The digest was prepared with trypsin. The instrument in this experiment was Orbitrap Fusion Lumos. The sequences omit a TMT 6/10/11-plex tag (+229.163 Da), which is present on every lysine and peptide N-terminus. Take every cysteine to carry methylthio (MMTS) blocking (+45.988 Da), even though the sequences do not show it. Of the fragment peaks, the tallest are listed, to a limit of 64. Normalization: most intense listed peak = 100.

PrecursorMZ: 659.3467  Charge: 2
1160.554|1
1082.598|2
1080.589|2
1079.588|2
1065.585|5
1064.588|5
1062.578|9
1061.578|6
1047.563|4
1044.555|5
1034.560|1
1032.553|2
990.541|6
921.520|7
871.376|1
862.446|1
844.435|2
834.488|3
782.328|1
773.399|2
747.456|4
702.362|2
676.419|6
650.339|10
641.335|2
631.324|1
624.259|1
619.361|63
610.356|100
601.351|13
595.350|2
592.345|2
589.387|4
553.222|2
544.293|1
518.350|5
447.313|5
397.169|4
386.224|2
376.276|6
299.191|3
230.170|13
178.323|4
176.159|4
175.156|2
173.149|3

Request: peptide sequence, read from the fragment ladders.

Neutral mass 1316.679 Da (precursor m/z 659.3467, 2+).

y series (read from the C-terminus; start 19.018, water plus a proton):
y1 376.276: +357.258 = K(+229.16)
y2 447.313: +71.037 = A
y3 518.350: +71.037 = A
y4 589.387: +71.037 = A
y5 676.419: +87.032 = S
y6 747.456: +71.037 = A
y7 834.488: +87.032 = S
y8 921.520: +87.032 = S
Interval from the last y ion to the full peptide (MH+): 396.17 = S(+79.97) with the terminal +229.16

The b-ion series, read from the N-terminus, with a start of 1.007 (one proton):
b1 397.169: +396.162 = S(+79.97) with the terminal +229.16
b? 871.376: +474.207 = a stretch that the mass alone does not identify
Difference between MH+ less water and the last b ion: 428.30 = possibly A + K(+229.16)

The matched peptide reads S(+79.97)SSASAAAK and has a calculated mass of 1316.674 Da.

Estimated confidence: 0.99
Peak assignments:
| m/z | ion |
|---|---|
| 230.170 | intact tag |
| 376.276 | y1 |
| 386.224 | b2-H3PO4 |
| 397.169 | b1 |
| 447.313 | y2 |
| 518.350 | y3 |
| 544.293 | b4-H3PO4 |
| 553.222 | b3-H2O |
| 589.387 | y4 |
| 610.356 | precursor-H3PO4++ |
| 624.259 | b4-H2O |
| 631.324 | b5-H3PO4 |
| 650.339 | precursor-H2O++ |
| 676.419 | y5 |
| 702.362 | b6-H3PO4 |
| 747.456 | y6 |
| 773.399 | b7-H3PO4 |
| 782.328 | b6-H2O |
| 834.488 | y7 |
| 844.435 | b8-H3PO4 |
| 871.376 | b7 |
| 921.520 | y8 |